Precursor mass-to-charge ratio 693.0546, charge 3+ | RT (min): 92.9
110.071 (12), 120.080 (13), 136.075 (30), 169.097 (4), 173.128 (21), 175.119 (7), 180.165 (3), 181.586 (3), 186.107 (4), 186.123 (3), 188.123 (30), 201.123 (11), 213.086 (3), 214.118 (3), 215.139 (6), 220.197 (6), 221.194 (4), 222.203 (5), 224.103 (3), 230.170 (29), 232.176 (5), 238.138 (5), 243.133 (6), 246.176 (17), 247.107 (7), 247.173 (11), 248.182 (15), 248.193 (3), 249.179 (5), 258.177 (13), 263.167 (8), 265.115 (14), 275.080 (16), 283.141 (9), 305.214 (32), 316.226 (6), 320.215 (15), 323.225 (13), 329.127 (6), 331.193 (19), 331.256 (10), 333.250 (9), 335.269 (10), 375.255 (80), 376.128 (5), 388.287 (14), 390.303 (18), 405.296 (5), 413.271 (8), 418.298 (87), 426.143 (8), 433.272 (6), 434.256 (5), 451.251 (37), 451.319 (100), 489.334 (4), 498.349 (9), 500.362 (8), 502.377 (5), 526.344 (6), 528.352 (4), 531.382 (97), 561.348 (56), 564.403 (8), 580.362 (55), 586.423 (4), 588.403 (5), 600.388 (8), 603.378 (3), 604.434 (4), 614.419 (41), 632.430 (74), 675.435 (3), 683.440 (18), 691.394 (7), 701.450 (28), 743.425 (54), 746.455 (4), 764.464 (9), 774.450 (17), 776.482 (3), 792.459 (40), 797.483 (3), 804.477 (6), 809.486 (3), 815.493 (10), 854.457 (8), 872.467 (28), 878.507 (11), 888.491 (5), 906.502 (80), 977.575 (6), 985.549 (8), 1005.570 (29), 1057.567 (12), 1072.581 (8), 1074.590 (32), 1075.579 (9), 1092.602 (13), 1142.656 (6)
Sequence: (tmtpro)-ILTC(cam)NVSLEYEK(tmtpro) (confidence 99%)
PTMs: a TMTpro tag on the N-terminus, carbamidomethylation on C4 and a TMTpro tag on K12; Share of listed intensity explained: 58%; Bond coverage: 11 of 11; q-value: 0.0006; Residues the ladder does not order: none
Fragment annotation: 451.32 = y1; 580.36 = y2; 743.43 = y3; 872.47 = y4; 985.55 = y5; 1072.58 = y6; 418.30 = b1; 531.38 = b2; 632.43 = b3; 792.46 = b4; 906.50 = b5; 1005.57 = b6; 1092.60 = b7; 854.46 = y4-H2O; 614.42 = b3-H2O; 774.45 = b4-H2O; 888.49 = b5-H2O; 1074.59 = b7-H2O; 1075.58 = b7-NH3; 390.30 = a1; 604.43 = a3; 764.46 = a4; 878.51 = a5; 977.58 = a6; 173.13 = int. SL-CO; 186.12 = int. NV-CO; 201.12 = int. SL; 214.12 = int. NV; 215.14 = int. LT; 243.13 = int. LE; 275.08 = int. C(cam)N; 376.13 = int. TC(cam)N; 136.08 = imm(Y); 305.21 = whole tag

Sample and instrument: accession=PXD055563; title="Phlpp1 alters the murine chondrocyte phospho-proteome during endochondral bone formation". Origin (species): Mus musculus. Sample conditions: material: chondrocytes; extract: total protein (unenriched); fraction: 11. Cleaved with trypsin. Instrument of acquisition: Orbitrap Fusion Lumos.